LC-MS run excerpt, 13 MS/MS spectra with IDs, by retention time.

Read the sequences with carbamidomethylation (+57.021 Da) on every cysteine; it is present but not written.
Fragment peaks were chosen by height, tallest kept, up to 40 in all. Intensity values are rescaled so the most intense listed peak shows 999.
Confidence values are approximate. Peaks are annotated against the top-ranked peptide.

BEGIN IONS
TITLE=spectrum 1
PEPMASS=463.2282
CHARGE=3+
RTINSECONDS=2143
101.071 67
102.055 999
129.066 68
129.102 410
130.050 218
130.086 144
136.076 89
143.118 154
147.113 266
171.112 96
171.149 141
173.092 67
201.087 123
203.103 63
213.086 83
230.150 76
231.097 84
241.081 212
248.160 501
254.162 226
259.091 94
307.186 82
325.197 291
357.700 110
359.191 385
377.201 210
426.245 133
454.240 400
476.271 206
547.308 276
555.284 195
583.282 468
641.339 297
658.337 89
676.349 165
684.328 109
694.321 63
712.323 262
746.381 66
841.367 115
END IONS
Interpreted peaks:
m/z 147.113: y1
m/z 248.160: y2
m/z 377.201: y3
m/z 476.271: y4
m/z 547.308: y5
m/z 676.349: y6
m/z 254.162: b2
m/z 325.197: b3
m/z 454.240: b4
m/z 583.282: b5
m/z 712.323: b6
m/z 841.367: b7
m/z 129.102: y1-H2O
m/z 130.086: y1-NH3
m/z 230.150: y2-H2O
m/z 359.191: y3-H2O
m/z 658.337: y6-H2O
m/z 307.186: b3-H2O
m/z 694.321: b6-H2O
m/z 426.245: a4
m/z 555.284: a5
m/z 684.328: a6
m/z 143.118: internal AV-CO
m/z 171.112: internal AV
m/z 173.092: internal AE-CO
m/z 201.087: internal AE
m/z 203.103: internal ET-CO
m/z 213.086: internal ET-H2O
m/z 231.097: internal ET
m/z 241.081: internal EE-H2O
m/z 259.091: internal EE
m/z 102.055: immonium E
Plausible peptides: {"RPAEEEEAVETK": "99%"}
Molecular formula: C57H94N16O24 | Calculated monoisotopic mass: 1386.6627 Da | Precursor error: +0.1 ppm | From protein: Prothymosin alpha (si:ch211-222l21.1, E7F290) | Residues: 94-105 | Organism: Danio rerio | Residues the ladder does not order: R1-P2

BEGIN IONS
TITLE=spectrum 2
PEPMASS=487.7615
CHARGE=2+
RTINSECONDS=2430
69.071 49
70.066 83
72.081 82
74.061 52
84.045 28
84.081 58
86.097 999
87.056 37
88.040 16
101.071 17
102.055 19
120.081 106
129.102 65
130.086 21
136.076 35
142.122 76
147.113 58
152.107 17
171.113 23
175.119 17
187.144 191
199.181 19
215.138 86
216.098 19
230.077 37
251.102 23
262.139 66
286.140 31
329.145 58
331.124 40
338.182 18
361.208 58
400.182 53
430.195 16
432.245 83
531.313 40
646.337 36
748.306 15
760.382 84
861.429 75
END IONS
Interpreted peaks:
m/z 147.113: y1
m/z 262.139: y2
m/z 361.208: y3
m/z 432.245: y4
m/z 531.313: y5
m/z 646.337: y6
m/z 760.382: y7
m/z 861.429: y8
m/z 215.138: b2
m/z 129.102: y1-H2O
m/z 130.086: y1-NH3
m/z 187.144: a2
m/z 171.113: internal VA
m/z 216.098: internal TN
m/z 230.077: internal ND
m/z 286.140: internal DVA
m/z 329.145: internal NDV
m/z 331.124: internal TND
m/z 400.182: internal NDVA
m/z 430.195: internal TNDV
m/z 72.081: immonium V
m/z 74.061: immonium T
m/z 84.081: immonium K-NH3
m/z 86.097: immonium L/I
m/z 87.056: immonium N
m/z 88.040: immonium D
Plausible peptides: {"ITNDVAVDK": "99%"}
Molecular formula: C41H71N11O16 | Calculated monoisotopic mass: 973.5080 Da | Precursor error: +0.4 ppm | From protein: Activated leukocyte cell adhesion molecule b (alcamb, F1QE54) | Residues: 177-185 | Organism: Danio rerio | Residues the ladder does not order: none

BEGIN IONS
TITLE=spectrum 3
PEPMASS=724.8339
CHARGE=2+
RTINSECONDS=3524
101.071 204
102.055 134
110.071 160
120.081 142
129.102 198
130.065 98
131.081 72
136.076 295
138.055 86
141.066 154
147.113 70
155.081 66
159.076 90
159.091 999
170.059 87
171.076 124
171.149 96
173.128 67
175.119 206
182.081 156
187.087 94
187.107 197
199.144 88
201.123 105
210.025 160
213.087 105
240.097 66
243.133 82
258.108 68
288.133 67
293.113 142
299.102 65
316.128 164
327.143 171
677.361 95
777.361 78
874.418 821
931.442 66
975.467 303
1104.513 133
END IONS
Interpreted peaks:
m/z 175.119: y1
m/z 777.361: y7
m/z 874.418: y8
m/z 975.467: y9
m/z 1104.513: y10
m/z 159.076: b2
m/z 141.066: b2-H2O
m/z 327.143: b3-H2O
m/z 131.081: a2
m/z 288.133: internal TW
m/z 316.128: internal WE
m/z 102.055: immonium E
m/z 159.091: immonium W
Plausible peptides: {"GTWETPTCNAGVR": "99%"}
Molecular formula: C60H93N19O21S | Calculated monoisotopic mass: 1447.6514 Da | Precursor error: +1.3 ppm | From protein: Complement factor H (cfh, E2FHP4) | Residues: 591-603 | Organism: Danio rerio | Residues the ladder does not order: G1-T2, T7-V12

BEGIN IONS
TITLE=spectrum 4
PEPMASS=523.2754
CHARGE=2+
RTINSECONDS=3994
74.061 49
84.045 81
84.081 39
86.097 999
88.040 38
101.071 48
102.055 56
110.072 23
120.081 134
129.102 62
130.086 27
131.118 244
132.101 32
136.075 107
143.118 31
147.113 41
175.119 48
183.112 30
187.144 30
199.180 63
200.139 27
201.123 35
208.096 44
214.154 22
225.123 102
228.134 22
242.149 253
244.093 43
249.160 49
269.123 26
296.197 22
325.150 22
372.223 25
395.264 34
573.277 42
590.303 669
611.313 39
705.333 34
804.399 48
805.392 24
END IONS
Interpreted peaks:
m/z 175.119: y1
m/z 590.303: y5
m/z 705.333: y6
m/z 804.399: y7
m/z 242.149: b2
m/z 573.277: y5-NH3
m/z 225.123: b2-NH3
m/z 214.154: a2
m/z 200.139: internal QV-CO
m/z 228.134: internal QV
m/z 269.123: internal PGN
m/z 84.045: immonium Q-NH3
m/z 86.097: immonium L/I
m/z 88.040: immonium D
m/z 101.071: immonium Q
m/z 120.081: immonium F
Plausible peptides: {"LQVDPGNFR": "99%"}
Molecular formula: C46H72N14O14 | Calculated monoisotopic mass: 1044.5352 Da | Precursor error: +1.0 ppm | From protein: Hemoglobin beta embryonic-3 (hbbe3, Q5BLF6) | Residues: 97-105 | Organism: Danio rerio | Residues the ladder does not order: L1-Q2, P5-F8

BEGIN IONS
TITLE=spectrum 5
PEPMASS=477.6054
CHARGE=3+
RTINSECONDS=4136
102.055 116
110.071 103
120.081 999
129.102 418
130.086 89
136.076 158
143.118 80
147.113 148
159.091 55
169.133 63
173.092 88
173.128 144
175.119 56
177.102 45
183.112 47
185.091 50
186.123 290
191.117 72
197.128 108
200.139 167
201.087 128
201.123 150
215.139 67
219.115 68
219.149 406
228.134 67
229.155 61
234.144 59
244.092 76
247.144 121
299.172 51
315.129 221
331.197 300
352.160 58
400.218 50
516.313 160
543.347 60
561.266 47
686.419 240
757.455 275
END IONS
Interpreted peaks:
m/z 147.113: y1
m/z 234.144: y2
m/z 331.197: y3
m/z 516.313: y5
m/z 686.419: y7
m/z 757.455: y8
m/z 247.144: b2
m/z 561.266: b5
m/z 129.102: y1-H2O
m/z 130.086: y1-NH3
m/z 219.149: a2
m/z 173.092: internal AE-CO
m/z 185.091: internal PS
m/z 186.123: internal GK
m/z 200.139: internal NI-CO
m/z 201.087: internal AE
m/z 228.134: internal NI
m/z 244.092: internal EN
m/z 299.172: internal NIA
m/z 315.129: internal AEN
m/z 102.055: immonium E
m/z 120.081: immonium F
Plausible peptides: {"VFAENIAGIGKPSK": "99%"}
Molecular formula: C65H107N17O19 | Calculated monoisotopic mass: 1429.7929 Da | Precursor error: +1.0 ppm | From protein: Titin isoform X1 (ttn.1, A0AC58GHJ4) | Residues: 15656-15669 | Organism: Danio rerio | Residues the ladder does not order: V1-F2, A3-N5, G8-I9, G10-K11

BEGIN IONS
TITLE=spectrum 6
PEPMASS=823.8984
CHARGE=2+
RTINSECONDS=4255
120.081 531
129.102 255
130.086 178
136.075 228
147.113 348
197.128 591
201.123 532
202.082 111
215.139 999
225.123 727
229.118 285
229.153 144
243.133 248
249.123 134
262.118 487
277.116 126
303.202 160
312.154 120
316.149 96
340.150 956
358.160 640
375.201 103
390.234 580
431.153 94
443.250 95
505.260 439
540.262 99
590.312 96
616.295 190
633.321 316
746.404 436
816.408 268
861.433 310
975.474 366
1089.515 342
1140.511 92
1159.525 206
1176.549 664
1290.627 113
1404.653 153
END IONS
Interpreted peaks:
m/z 147.113: y1
m/z 303.202: y3
m/z 390.234: y4
m/z 505.260: y5
m/z 633.321: y6
m/z 746.404: y7
m/z 861.433: y8
m/z 975.474: y9
m/z 1089.515: y10
m/z 1176.549: y11
m/z 1404.653: y13
m/z 243.133: b2
m/z 358.160: b3
m/z 129.102: y1-H2O
m/z 130.086: y1-NH3
m/z 229.153: y2-NH3
m/z 616.295: y6-NH3
m/z 1159.525: y11-NH3
m/z 225.123: b2-H2O
m/z 340.150: b3-H2O
m/z 540.262: b5-H2O
m/z 215.139: a2
m/z 201.123: internal LS
m/z 202.082: internal SN
m/z 229.118: internal LD
m/z 316.149: internal DLS
m/z 431.153: internal SNND
Plausible peptides: {"ELDLSNNDLQDSGVK": "99%"}
Molecular formula: C67H111N19O29 | Calculated monoisotopic mass: 1645.7795 Da | Precursor error: +1.7 ppm | Residues the ladder does not order: E1-L2, G13-V14

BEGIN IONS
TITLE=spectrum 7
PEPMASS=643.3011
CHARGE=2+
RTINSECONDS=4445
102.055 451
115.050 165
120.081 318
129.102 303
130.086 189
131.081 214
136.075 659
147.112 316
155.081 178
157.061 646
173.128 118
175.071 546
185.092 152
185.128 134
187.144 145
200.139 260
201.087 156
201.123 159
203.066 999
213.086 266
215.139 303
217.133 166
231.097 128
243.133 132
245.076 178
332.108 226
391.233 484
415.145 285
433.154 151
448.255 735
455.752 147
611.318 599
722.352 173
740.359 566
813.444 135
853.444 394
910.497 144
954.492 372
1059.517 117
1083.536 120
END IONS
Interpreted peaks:
m/z 147.112: y1
m/z 391.233: y3
m/z 448.255: y4
m/z 611.318: y5
m/z 740.359: y6
m/z 853.444: y7
m/z 954.492: y8
m/z 1083.536: y9
m/z 203.066: b2
m/z 332.108: b3
m/z 433.154: b4
m/z 129.102: y1-H2O
m/z 130.086: y1-NH3
m/z 722.352: y6-H2O
m/z 415.145: b4-H2O
m/z 175.071: a2
m/z 155.081: internal GP
m/z 187.144: internal TI-CO
m/z 213.086: internal ET-H2O
m/z 215.139: internal TI
m/z 231.097: internal ET
m/z 243.133: internal IE
m/z 245.076: internal DE
m/z 102.055: immonium E
m/z 120.081: immonium F
m/z 136.075: immonium Y
Plausible peptides: {"SDETIEYGPFK": "99%"}
Molecular formula: C58H84N12O21 | Calculated monoisotopic mass: 1284.5874 Da | Precursor error: +0.2 ppm | From protein: Dolichyl-diphosphooligosaccharide--protein glycosyltransferase subunit 1 (rpn1, Q8AYB9) | Residues: 185-195 | Organism: Danio rerio | Residues the ladder does not order: S1-D2, P9-F10

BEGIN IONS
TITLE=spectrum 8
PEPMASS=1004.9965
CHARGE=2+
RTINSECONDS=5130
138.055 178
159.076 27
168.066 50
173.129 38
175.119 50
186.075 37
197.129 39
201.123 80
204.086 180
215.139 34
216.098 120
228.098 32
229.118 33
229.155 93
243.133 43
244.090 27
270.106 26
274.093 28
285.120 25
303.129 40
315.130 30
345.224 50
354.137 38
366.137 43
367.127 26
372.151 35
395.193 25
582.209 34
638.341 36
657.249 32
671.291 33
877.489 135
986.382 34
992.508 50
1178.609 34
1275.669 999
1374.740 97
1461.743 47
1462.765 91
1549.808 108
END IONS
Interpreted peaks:
m/z 175.119: y1
m/z 345.224: y3
m/z 877.489: y8
m/z 992.508: y9
m/z 1178.609: y11
m/z 1275.669: y12
m/z 638.341: y12^2
m/z 1374.740: y13
m/z 1461.743: y14
m/z 159.076: b2
m/z 228.098: b3-H2O
m/z 315.130: b4-H2O
m/z 197.129: internal VP
m/z 216.098: internal SQ
m/z 244.090: internal DQ
m/z 285.120: internal SSQ-H2O
m/z 303.129: internal SSQ
Plausible peptides: {"ASSSQSSVPSVDQFTGVGIR": "90%"}
Molecular formula: C84H137N25O32 | Calculated monoisotopic mass: 2007.9861 Da | Precursor error: -3.8 ppm | From protein: Structural maintenance of chromosomes protein (smc3, Q803N2) | Residues: 1079-1098 | Organism: Danio rerio | Residues the ladder does not order: A1-S2, S3-S6, S10-V11, Q13-V17, G18-I19

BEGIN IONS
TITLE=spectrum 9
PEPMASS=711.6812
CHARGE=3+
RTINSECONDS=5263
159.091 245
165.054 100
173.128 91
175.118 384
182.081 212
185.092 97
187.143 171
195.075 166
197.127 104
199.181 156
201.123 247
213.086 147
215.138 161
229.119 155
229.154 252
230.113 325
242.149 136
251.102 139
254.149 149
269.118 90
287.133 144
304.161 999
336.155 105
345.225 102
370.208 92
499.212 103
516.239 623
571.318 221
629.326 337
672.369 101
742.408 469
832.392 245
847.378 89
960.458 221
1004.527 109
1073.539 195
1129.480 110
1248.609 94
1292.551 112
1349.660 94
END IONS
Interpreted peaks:
m/z 175.118: y1
m/z 304.161: y2
m/z 516.239: y4
m/z 629.326: y5
m/z 742.408: y6
m/z 1004.527: y8
m/z 1248.609: y10
m/z 1349.660: y11
m/z 230.113: b2
m/z 287.133: b3
m/z 1129.480: b10
m/z 1292.551: b11
m/z 499.212: y4-NH3
m/z 213.086: b2-NH3
Plausible peptides: {"TQGVFNHTEDYVLLPDER": "99%"}
Molecular formula: C94H141N25O32 | Calculated monoisotopic mass: 2132.0174 Da | Precursor error: +2.0 ppm | From protein: Cleavage stimulation factor subunit 1 isoform X1 (cstf1, A0AC58GPE7) | Residues: 357-374 | Organism: Danio rerio | Residues the ladder does not order: T1-Q2, V4-H7, E9-D10, P15-D16

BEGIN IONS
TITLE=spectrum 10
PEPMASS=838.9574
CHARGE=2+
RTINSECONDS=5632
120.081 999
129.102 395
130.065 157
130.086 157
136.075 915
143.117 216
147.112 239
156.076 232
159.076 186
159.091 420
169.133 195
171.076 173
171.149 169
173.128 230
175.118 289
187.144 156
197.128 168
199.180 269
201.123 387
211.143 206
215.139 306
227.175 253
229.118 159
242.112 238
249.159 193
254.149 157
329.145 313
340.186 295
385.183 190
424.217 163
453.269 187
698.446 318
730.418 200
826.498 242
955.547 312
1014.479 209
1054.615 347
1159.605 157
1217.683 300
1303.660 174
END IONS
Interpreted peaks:
m/z 147.112: y1
m/z 698.446: y6
m/z 826.498: y8
m/z 955.547: y9
m/z 1054.615: y10
m/z 1217.683: y11
m/z 129.102: y1-H2O
m/z 130.086: y1-NH3
m/z 171.076: b2-H2O
m/z 242.112: b3-H2O
m/z 329.145: b4-H2O
m/z 340.186: internal PLE
m/z 453.269: internal PLEI
m/z 136.075: immonium Y
Plausible peptides: {"TSASLYVEGAPLEIVK": "90%"}
Molecular formula: C76H125N17O25 | Calculated monoisotopic mass: 1675.9033 Da | Precursor error: -1.8 ppm | From protein: Titin isoform X1 (ttn.1, A0AC58GHJ4) | Residues: 1684-1699 | Organism: Danio rerio | Residues the ladder does not order: T1-L5, G9-A10, P11-V15

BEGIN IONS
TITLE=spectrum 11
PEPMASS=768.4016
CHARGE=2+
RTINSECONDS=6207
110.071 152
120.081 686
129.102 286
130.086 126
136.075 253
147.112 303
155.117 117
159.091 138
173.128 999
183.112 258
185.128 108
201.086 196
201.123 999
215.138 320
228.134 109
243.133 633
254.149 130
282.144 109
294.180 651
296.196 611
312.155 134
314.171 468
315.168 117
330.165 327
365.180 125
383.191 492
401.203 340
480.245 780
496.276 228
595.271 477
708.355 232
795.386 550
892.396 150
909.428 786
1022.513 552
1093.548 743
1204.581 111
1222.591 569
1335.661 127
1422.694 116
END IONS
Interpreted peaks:
m/z 147.112: y1
m/z 294.180: y2
m/z 480.245: y4
m/z 595.271: y5
m/z 708.355: y6
m/z 795.386: y7
m/z 909.428: y8
m/z 1022.513: y9
m/z 1093.548: y10
m/z 1222.591: y11
m/z 201.123: b2
m/z 129.102: y1-H2O
m/z 130.086: y1-NH3
m/z 892.396: y8-NH3
m/z 1204.581: y11-H2O
m/z 183.112: b2-H2O
m/z 296.196: b3-H2O
m/z 496.276: b5-H2O
m/z 173.128: a2
m/z 185.128: internal AL
m/z 201.086: internal EA
m/z 215.138: internal IE-CO
m/z 228.134: internal LN
m/z 243.133: internal IE
m/z 312.155: internal SIE-H2O
m/z 314.171: internal IEA
m/z 315.168: internal LNS
m/z 330.165: internal SIE
m/z 401.203: internal SIEA
m/z 120.081: immonium F
Plausible peptides: {"LSIEALNSLDGEFK": "99%"}
Molecular formula: C68H110N16O24 | Calculated monoisotopic mass: 1534.7879 Da | Precursor error: +0.5 ppm | From protein: creatine kinase (ckmb, A8E5L0) | Residues: 156-169 | Organism: Danio rerio | Residues the ladder does not order: L1-S2, G11-E12

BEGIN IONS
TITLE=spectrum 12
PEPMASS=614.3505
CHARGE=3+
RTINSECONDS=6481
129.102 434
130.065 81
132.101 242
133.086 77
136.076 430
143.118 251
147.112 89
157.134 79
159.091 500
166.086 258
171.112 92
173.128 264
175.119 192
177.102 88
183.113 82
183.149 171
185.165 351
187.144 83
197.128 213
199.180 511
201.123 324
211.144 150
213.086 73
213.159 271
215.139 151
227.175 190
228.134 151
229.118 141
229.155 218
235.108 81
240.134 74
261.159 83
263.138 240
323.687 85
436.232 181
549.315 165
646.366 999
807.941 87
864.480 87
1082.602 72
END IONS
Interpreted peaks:
m/z 175.119: y1
m/z 436.232: y3
m/z 549.315: y4
m/z 646.366: y5
m/z 323.687: y5^2
m/z 807.941: y13^2
m/z 864.480: y14^2
m/z 227.175: b2
m/z 1082.602: b9
m/z 199.180: a2
Plausible peptides: {"ILQRPPEFTLPLFNR": "99%"}
Molecular formula: C87H137N23O21 | Calculated monoisotopic mass: 1840.0359 Da | Precursor error: -3.4 ppm | From protein: Titin isoform X1 (ttn.2, A0AC58GHF7) | Residues: 30380-30394 | Organism: Danio rerio | Residues the ladder does not order: Q3-T9, F13-N14

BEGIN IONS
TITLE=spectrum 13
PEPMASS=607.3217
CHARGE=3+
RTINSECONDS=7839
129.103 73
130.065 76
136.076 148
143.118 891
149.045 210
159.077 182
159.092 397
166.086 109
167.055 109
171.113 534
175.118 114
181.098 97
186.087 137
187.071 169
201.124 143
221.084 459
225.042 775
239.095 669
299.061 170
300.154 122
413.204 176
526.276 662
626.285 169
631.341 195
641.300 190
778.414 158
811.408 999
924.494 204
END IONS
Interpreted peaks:
m/z 175.118: y1
m/z 526.276: y4
m/z 641.300: y5
m/z 811.408: y7
m/z 924.494: y8
m/z 171.113: b2
m/z 300.154: b3
m/z 143.118: a2
m/z 159.077: internal DA-CO
m/z 187.071: internal DA
m/z 201.124: internal TV
m/z 413.204: internal PTVD
Plausible peptides: {"GLEPTVDALIGIDGFFR": "90%"}
Molecular formula: C84H130N20O25 | Calculated monoisotopic mass: 1818.9516 Da | Precursor error: -4.6 ppm | From protein: Apolipoprotein Bb, tandem duplicate 1 isoform X1 (apobb.1, A0A8M2B7H0) | Residues: 663-679 | Organism: Danio rerio | Residues the ladder does not order: G1-L2, P4-L9, G11-I12, G14-F16

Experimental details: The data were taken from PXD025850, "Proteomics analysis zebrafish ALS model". The sample analysed here came from Danio rerio. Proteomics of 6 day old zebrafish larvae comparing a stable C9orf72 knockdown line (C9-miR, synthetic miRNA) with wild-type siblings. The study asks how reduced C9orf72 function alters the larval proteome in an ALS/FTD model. Conditions of this sample: material: whole larvae; time: 6 days post fertilization. The proteins had been digested by trypsin. Acquired on Q Exactive.